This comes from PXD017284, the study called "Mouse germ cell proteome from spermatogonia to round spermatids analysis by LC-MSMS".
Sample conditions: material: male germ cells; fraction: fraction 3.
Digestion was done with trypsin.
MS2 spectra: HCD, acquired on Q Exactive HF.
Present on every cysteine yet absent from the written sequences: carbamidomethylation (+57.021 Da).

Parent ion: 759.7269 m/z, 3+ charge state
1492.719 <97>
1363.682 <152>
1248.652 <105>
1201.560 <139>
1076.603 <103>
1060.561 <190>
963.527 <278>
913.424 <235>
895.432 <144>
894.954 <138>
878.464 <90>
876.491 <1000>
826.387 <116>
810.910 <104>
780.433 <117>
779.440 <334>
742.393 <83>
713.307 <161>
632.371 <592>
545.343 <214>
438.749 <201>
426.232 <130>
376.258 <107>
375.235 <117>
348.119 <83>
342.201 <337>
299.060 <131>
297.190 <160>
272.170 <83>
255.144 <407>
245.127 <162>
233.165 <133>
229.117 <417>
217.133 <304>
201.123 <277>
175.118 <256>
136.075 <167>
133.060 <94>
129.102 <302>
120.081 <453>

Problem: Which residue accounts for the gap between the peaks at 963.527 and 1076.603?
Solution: Delta = 113.076; match: leucine or isoleucine (L/I) (residue mass 113.084).

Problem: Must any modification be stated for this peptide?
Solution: Yes. Modification(s): deamidation on N9.

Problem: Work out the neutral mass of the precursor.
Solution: That works out to 2276.159 Da: (m/z − 1.00728) × 3.

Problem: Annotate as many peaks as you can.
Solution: 175.118 -> y(1), 375.235 -> y(3), 545.343 -> y(5), 632.371 -> y(6), 779.440 -> y(7), 876.491 -> y(8), 438.749 -> y(8)++, 963.527 -> y(9), 1076.603 -> y(10), 1248.652 -> y(12), 1363.682 -> y(13), 1492.719 -> y(14), 810.910 -> y(15)++, 894.954 -> y(17)++, 229.117 -> b(2), 342.201 -> b(3), 1201.560 -> b(11), 895.432 -> b(17)++, 201.123 -> a(2), 217.133 -> internal FP-CO, 245.127 -> internal FP, 297.190 -> internal PAK, 426.232 -> internal PAKE, 120.081 -> immonium F

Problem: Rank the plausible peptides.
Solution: IDIFPAKEN(+0.98)GDLSPFSGISLR, probability 0.99

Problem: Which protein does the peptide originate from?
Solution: 1-phosphatidylinositol 4,5-bisphosphate phosphodiesterase gamma-1 (Plcg1, Q62077), residues 1209 to 1229.

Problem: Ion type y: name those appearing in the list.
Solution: y1, y3, y5, y6, y7, y8, y9, y10, y12, y13, y14, y15 and y17.

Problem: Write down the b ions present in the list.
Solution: b2, b3, b11 and b17.

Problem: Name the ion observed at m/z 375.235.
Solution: You are looking at y(3) at m/z 375.235, which corresponds to the last 3 residues (SLR), charge 1+.